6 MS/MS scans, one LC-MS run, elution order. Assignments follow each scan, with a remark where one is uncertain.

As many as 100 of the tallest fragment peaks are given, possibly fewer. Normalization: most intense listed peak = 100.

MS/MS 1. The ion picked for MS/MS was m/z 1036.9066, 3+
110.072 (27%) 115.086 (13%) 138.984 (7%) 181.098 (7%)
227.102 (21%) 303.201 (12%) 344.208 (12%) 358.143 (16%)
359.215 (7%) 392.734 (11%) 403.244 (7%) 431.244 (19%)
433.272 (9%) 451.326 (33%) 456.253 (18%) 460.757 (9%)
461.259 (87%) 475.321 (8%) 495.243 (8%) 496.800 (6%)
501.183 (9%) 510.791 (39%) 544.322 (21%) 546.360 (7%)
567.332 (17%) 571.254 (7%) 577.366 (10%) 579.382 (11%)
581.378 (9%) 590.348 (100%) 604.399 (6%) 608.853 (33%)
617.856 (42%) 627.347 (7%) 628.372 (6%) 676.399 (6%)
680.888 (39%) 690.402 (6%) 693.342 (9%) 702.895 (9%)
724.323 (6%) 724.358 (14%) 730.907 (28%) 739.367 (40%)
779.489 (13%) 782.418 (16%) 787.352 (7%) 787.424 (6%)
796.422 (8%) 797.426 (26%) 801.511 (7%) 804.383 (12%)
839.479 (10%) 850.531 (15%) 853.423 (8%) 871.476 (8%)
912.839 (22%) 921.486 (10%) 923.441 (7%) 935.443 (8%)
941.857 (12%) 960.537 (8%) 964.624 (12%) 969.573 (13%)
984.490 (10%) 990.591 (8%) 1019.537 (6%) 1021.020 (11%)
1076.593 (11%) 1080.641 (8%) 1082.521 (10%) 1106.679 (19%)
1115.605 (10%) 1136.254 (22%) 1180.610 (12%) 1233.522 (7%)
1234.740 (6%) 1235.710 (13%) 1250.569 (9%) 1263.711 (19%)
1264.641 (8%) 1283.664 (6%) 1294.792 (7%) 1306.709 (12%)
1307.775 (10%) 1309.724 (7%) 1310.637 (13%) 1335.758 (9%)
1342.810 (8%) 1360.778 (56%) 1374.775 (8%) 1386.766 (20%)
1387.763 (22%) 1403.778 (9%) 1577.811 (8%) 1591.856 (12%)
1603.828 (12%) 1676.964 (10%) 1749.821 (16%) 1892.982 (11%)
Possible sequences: {"(tmtpro)-GIDPPHVLTPEMIPPSDRASLQ(deam)K(tmtpro) via the M+1 peak": "strong, 85%"}
Bond coverage: 11 of 22
Precursor neutral mass: 3107.698 Da (M+1 peak)
Peaks accounted for: 110.072 immonium H, 358.143 internal-PEM, 451.326 y1, 461.259 b6²⁺, 475.321 b2, 510.791 b7²⁺, 544.322 internal-PPHVL, 567.332 b8²⁺, 590.348 b3, 608.853 b9-H2O²⁺, 617.856 b9²⁺, 730.907 b11²⁺, 787.424 b12-H2O²⁺, 796.422 b12²⁺, 990.591 y6-NH3, 1306.709 y9, 1386.766 y10-NH3, 1387.763 y10-NH3 isotope, 1403.778 y10, 1591.856 b12

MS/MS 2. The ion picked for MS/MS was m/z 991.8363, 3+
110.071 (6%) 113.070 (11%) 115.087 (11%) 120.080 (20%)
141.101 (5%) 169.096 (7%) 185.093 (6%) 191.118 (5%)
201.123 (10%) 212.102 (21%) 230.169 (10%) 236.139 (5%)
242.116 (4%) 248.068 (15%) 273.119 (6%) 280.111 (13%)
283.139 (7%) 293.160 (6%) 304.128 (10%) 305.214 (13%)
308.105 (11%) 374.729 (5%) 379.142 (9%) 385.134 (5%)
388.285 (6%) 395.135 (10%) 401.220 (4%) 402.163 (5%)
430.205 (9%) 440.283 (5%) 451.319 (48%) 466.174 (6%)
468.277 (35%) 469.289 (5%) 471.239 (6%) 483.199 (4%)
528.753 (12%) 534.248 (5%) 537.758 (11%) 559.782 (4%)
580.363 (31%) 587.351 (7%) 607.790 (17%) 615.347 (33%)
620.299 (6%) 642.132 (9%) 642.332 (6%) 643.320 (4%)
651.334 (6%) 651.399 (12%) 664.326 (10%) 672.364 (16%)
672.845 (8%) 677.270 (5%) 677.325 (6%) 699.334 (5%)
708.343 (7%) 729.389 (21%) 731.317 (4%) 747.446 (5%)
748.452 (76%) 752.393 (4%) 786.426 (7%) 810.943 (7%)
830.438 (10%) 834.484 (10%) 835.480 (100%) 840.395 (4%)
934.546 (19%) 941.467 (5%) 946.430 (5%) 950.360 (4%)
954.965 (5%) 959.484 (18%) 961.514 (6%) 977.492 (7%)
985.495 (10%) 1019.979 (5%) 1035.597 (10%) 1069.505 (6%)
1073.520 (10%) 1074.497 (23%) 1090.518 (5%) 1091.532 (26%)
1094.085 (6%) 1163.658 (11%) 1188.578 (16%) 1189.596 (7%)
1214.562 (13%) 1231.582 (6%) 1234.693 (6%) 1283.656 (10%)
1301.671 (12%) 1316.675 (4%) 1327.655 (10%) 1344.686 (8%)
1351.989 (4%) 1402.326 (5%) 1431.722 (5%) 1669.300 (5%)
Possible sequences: {"(tmtpro)-YFGGTEDRLSC(cam)FAQ(deam)TVSPAEK(tmtpro) via the M+1 peak": "moderate, 75%", "(tmtpro)-YFGGTEDRLSC(cam)FAQTVSPAEK(tmtpro) via the M+2 peak": "very weak, 10%"}
Precursor neutral mass: 2972.487 Da (M+1 peak)
Peaks accounted for, taking the likeliest candidate: 120.080 immonium F, 141.101 internal-PA-CO, 169.096 internal-PA, 185.093 internal-SP, 201.123 internal-LS, 248.068 internal-SC(cam), 280.111 internal-C(cam)F-CO, 305.214 tag ion, 308.105 internal-C(cam)F, 374.729 y4²⁺, 379.142 internal-C(cam)FA, 395.135 internal-SC(cam)F, 440.283 a1, 451.319 y1, 466.174 internal-SC(cam)FA, 468.277 b1, 580.363 y2, 587.351 a2, 615.347 b2, 651.399 y3, 672.364 b3, 729.389 b4, 748.452 y4, 830.438 b5, 835.480 y5, 934.546 y6, 941.467 b6-H2O, 959.484 b6, 985.495 precursor-H2O³⁺, 1019.979 b15²⁺, 1035.597 y7, 1069.505 b16²⁺, 1074.497 b7

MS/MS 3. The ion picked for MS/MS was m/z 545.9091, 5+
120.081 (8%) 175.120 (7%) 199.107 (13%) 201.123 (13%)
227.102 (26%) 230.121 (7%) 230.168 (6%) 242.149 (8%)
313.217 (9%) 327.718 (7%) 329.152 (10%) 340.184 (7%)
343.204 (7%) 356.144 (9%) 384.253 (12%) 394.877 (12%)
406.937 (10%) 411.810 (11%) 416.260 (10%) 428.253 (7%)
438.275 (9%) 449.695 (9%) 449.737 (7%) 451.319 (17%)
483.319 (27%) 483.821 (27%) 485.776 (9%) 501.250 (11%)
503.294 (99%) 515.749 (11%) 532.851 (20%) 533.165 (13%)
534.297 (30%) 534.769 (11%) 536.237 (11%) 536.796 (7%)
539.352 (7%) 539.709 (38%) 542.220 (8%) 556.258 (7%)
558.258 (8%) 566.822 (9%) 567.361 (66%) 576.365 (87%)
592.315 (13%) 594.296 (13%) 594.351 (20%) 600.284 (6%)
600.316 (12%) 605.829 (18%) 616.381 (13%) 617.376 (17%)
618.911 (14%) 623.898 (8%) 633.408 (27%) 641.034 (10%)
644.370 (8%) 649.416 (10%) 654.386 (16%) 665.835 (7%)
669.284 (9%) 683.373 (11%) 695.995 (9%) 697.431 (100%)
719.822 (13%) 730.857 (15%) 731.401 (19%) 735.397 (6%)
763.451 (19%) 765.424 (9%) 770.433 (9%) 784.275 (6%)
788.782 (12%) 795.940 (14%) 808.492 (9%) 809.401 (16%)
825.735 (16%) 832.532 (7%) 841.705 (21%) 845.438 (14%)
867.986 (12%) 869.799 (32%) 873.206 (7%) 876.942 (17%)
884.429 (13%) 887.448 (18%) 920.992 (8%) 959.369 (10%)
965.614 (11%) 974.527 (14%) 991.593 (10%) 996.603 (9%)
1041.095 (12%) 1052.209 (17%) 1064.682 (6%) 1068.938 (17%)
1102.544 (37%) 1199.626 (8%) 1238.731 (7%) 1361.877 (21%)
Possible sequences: {"(tmtpro)-K(tmtpro)LDVSIEMPEELDISQLR via the M+2 peak": "very strong, 99%"}
Bond coverage: 10 of 17
Precursor neutral mass: 2724.509 Da (M+2 peak)
Peaks accounted for: 175.120 y1, 356.144 internal-PEE, 416.260 y3, 483.319 b3²⁺, 483.821 b3²⁺ isotope, 503.294 y4, 532.851 b4²⁺, 567.361 b5-H2O²⁺, 576.365 b5²⁺, 600.316 y10²⁺, 616.381 y5, 623.898 b6-H2O²⁺, 665.835 y11²⁺, 697.431 b7²⁺, 731.401 y6, 965.614 b3, 1064.682 b4, 1199.626 y10

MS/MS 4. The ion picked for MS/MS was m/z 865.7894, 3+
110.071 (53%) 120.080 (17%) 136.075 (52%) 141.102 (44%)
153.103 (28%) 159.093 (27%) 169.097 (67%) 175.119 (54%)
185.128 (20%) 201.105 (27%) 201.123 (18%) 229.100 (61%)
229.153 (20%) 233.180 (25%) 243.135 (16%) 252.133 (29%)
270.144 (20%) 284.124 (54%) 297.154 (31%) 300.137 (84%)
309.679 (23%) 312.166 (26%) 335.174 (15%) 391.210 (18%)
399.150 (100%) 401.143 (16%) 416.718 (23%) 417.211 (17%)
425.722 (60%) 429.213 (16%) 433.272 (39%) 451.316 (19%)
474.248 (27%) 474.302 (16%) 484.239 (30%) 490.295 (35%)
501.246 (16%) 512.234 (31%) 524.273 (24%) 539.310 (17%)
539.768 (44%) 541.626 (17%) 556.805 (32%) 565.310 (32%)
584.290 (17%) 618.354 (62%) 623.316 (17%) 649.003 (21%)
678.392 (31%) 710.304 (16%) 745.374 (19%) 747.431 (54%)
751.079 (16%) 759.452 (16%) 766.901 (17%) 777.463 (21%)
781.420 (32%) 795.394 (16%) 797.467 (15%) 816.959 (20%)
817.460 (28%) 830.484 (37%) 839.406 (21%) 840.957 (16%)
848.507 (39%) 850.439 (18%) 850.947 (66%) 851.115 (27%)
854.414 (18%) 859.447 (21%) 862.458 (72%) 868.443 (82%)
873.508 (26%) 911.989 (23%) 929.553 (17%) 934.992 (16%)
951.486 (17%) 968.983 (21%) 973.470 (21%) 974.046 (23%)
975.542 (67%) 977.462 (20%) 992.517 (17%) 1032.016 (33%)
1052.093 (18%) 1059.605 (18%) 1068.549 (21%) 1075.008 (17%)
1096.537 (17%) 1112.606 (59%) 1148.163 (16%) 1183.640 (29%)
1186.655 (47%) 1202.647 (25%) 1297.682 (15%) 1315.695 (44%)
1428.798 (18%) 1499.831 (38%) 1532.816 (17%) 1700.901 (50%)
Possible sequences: {"(tmtpro)-QGQYSPMAIEE(-h2o)QVAVIYAGVR": "weak, 45%"}
Precursor neutral mass: 2594.346 Da
Peaks accounted for: 136.075 immonium Y, 175.119 y1, 300.137 internal-PMA, 433.272 b1, 490.295 b2, 565.310 y5, 618.354 b3, 678.392 y6, 777.463 y7, 781.420 b4, 848.507 y8, 850.439 b5-H2O, 868.443 b5, 1068.549 a7, 1096.537 b7, 1186.655 y11, 1297.682 y12-H2O, 1315.695 y12, 1428.798 y13, 1499.831 y14

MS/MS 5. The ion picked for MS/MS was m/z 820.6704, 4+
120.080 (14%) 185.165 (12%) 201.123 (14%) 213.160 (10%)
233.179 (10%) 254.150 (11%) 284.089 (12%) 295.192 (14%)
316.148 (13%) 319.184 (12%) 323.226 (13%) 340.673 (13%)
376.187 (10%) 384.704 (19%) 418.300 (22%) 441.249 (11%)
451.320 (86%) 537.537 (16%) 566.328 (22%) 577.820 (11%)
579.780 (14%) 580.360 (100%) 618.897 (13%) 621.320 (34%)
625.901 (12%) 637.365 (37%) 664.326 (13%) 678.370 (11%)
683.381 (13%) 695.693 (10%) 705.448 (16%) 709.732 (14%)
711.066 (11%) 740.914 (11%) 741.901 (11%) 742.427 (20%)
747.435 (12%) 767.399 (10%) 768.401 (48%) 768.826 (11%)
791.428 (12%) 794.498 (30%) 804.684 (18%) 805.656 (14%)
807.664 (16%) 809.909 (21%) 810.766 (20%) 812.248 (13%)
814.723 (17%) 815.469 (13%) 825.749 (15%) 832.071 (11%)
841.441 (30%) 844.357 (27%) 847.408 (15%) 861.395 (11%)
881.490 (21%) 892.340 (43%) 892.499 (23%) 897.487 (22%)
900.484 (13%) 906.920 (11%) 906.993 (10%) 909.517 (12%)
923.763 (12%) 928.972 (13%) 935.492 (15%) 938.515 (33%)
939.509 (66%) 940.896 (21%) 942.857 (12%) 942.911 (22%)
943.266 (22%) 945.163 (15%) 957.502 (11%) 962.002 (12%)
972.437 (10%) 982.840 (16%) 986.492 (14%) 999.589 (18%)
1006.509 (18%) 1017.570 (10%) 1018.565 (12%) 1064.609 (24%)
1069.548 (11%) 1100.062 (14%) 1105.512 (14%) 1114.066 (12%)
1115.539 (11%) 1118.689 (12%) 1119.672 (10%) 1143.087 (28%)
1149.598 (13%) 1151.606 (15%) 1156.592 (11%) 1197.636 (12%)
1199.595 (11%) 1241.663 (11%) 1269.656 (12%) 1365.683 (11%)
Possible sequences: {"(tmtpro)-NFAMIGLGC(cam)GEGGEIIVTDMDTIEK(tmtpro) via the M+1 peak": "strong, 90%"}
Bond coverage: 10 of 24
Precursor neutral mass: 3278.652 Da (M+1 peak)
Peaks accounted for: 120.080 immonium F, 316.148 internal-VTD, 451.320 y1, 566.328 b2, 580.360 y2, 637.365 b3, 768.401 b4, 791.428 y11²⁺, 794.498 y4, 881.490 b5, 892.499 y5-NH3, 909.517 y5, 938.515 b6, 1199.595 y20²⁺

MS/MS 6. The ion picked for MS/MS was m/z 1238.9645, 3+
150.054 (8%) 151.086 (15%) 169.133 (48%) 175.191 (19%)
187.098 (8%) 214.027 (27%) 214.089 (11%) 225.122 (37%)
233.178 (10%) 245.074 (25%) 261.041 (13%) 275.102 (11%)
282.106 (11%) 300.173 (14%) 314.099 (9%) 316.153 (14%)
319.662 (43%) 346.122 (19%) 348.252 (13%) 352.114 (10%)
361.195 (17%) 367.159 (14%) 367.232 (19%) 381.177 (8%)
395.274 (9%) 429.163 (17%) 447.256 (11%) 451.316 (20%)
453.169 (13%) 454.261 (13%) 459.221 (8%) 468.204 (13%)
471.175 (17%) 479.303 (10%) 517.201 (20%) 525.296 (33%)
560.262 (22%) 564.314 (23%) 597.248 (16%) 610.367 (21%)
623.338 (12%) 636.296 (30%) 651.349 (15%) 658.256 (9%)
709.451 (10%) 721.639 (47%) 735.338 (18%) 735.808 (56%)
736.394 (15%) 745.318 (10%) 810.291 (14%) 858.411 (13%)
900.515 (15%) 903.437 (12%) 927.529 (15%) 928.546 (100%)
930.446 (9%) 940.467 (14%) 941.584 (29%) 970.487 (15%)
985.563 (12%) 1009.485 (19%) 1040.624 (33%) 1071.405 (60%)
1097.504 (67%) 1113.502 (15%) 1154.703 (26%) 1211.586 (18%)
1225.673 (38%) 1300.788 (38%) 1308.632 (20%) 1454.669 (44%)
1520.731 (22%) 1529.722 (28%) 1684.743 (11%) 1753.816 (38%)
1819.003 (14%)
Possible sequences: {"(tmtpro)-QMSTSEELDEM(ox)PVPDSESVFIIPGSVLLWR via the M+3 peak": "weak, 40%", "(tmtpro)-QMSTSEELDEMP(ox)VPDSESVFIIPGSVLLWR via the M+3 peak": "very weak, 15%", "(tmtpro)-QMSTSEELDEMPVP(ox)DSESVFIIPGSVLLWR via the M+3 peak": "very weak, 15%"}
Precursor neutral mass: 3713.872 Da (M+3 peak)
Peaks accounted for, taking the likeliest candidate: 361.195 y2, 564.314 b2, 651.349 b3, 927.529 y8, 1040.624 y9, 1097.504 b7, 1300.788 y11, 1454.669 b10

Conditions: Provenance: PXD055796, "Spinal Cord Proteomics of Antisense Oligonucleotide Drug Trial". organism=Homo sapiens. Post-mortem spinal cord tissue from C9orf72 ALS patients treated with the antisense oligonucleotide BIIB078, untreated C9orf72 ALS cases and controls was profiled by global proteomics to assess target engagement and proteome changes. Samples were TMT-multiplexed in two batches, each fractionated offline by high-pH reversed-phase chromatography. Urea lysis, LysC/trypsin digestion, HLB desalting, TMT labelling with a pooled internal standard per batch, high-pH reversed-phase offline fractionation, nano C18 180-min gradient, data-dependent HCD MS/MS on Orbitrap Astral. Sample details: run type: fraction series; material: spinal cord tissue; extract: high-pH reversed-phase peptide fraction; fraction: 86. Proteolysis was carried out with trypsin. Acquisition: HCD on Orbitrap Astral.